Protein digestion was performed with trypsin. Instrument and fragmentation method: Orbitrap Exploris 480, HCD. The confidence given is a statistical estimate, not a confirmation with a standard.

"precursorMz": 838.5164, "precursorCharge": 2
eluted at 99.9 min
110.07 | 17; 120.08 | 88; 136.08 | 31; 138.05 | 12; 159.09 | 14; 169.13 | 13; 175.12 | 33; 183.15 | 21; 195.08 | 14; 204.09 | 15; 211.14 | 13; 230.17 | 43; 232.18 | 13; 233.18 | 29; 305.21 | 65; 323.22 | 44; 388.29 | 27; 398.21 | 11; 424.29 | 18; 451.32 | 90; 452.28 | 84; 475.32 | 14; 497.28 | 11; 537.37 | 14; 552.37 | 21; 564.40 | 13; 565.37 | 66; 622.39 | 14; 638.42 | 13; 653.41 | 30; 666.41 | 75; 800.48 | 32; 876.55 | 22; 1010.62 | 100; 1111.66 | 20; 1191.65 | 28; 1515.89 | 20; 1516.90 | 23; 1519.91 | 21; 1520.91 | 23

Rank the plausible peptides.
(+304.21)-FLTPLFTTK(+304.21) (99%)

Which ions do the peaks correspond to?
120.08 = imm. F | 183.15 = int(PL-CO) | 211.14 = int(PL) | 305.21 = intact tag | 424.29 = a1 | 451.32 = y1 | 452.28 = b1 | 537.37 = a2 | 552.37 = y2 | 565.37 = b2 | 638.42 = a3 | 653.41 = y3 | 666.41 = b3 | 800.48 = y4 | 876.55 = b5 | 1010.62 = y6 | 1111.66 = y7

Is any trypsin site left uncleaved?
None present.

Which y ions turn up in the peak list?
y1, y2, y3, y4, y6 and y7.

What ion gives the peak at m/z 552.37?
m/z 552.37 is identified as y2, representing the last 2 residues (TK), charge 1+.

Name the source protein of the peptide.
Ammonium transporter Rh type A (RHAG, Q02094), residues 313 to 321.